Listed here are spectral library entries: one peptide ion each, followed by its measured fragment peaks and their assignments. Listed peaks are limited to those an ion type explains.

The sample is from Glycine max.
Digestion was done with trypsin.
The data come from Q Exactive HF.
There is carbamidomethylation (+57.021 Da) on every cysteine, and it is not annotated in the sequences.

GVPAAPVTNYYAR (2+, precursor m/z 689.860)
- 129.103[256] (a2)
- 129.112[12] (R immonium)
- 136.076[264] (Y immonium)
- 157.098[48] (b2)
- 175.119[163] (y1)
- 240.134[572] (internal PAA)
- 254.150[53] (b3)
- 325.185[28] (b4)
- 337.184[27] (internal PAAP)
- 368.230[103] (a5)
- 396.227[54] (b5)
- 409.218[32] (y3)
- 492.250[35] (y8 2+)
- 527.771[16] (y9 2+)
- 572.282[34] (y4)
- 686.321[61] (y5)
- 770.338[12] (y6-NH3)
- 787.374[230] (y6)
- 886.441[103] (y7)
- 983.495[999] (y8)
- 1054.531[193] (y9)
- 1125.571[153] (y10)
- 1222.612[80] (y11)
Confidence in the match: 99%

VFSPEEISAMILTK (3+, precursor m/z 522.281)
- 120.081[999] (F immonium)
- 129.102[684] (y1-H2O)
- 130.085[103] (y1-NH3)
- 147.112[297] (y1)
- 219.148[313] (a2)
- 230.149[62] (y2-H2O)
- 247.143[276] (b2)
- 248.160[512] (y2)
- 290.116[428] (internal SAM)
- 314.136[277] (internal SPE)
- 316.167[82] (b3-H2O)
- 334.175[86] (b3)
- 356.144[674] (internal PEE)
- 361.242[382] (y3)
- 403.200[279] (internal ISAM)
- 443.178[318] (internal SPEE)
- 474.328[217] (y4)
- 516.285[73] (parent-H2O 3+)
- 605.370[311] (y5)
- 676.406[296] (y6)
- 689.316[212] (b6)
- 763.434[585] (y7)
Confidence in the match: 99%

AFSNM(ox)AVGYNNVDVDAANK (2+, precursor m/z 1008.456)
- 191.118[335] (a2)
- 219.112[142] (b2)
- 261.155[225] (y2)
- 262.085[175] (internal NM(ox))
- 331.106[105] (internal SNM(ox)-H2O)
- 332.193[216] (y3)
- 333.123[116] (internal NM(ox)A)
- 349.116[200] (internal SNM(ox))
- 403.230[598] (y4)
- 420.154[202] (internal SNM(ox)A)
- 432.194[134] (internal NM(ox)AV)
- 503.223[141] (b5-CH4SO)
- 518.258[623] (y5)
- 617.326[381] (y6)
- 732.355[551] (y7)
- 945.468[183] (y9)
- 1279.590[999] (y12)
- 1378.660[191] (y13)
Confidence in the match: 99%

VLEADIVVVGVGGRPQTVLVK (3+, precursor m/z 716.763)
- 185.165[999] (a2)
- 213.159[678] (b2)
- 246.181[179] (y2)
- 256.165[54] (internal VVG)
- 298.103[160] (internal EAD-H2O)
- 300.155[193] (internal ADI)
- 312.228[54] (internal IVV)
- 314.170[75] (internal LEA)
- 316.114[237] (internal EAD)
- 327.166[80] (internal PQT)
- 328.187[198] (internal DIV)
- 342.202[145] (b3)
- 359.265[89] (y3)
- 399.223[181] (internal ADIV)
- 427.256[112] (internal DIVV)
- 429.198[250] (internal LEAD)
- 500.273[63] (a5)
- 510.256[119] (b5-H2O)
- 528.265[290] (b5)
- 605.869[69] (y12 2+)
- 641.352[48] (b6)
- 655.398[75] (y13 2+)
- 704.932[74] (y14 2+)
- 705.436[89] (y14 2+ 13C)
- 754.474[115] (y15 2+)
- 784.494[58] (y7)
- 904.051[55] (y18 2+)
- 968.568[56] (y19 2+)
- 969.067[80] (y19 2+ 13C)
- 1036.633[58] (y10-H2O)
- 1054.633[222] (y10)
- 1153.706[77] (y11)
- 1210.725[443] (y12)
- 1309.797[284] (y13)
- 1408.868[207] (y14)
- 1507.926[59] (y15)
- 1508.936[60] (y15 13C)
Confidence in the match: 99%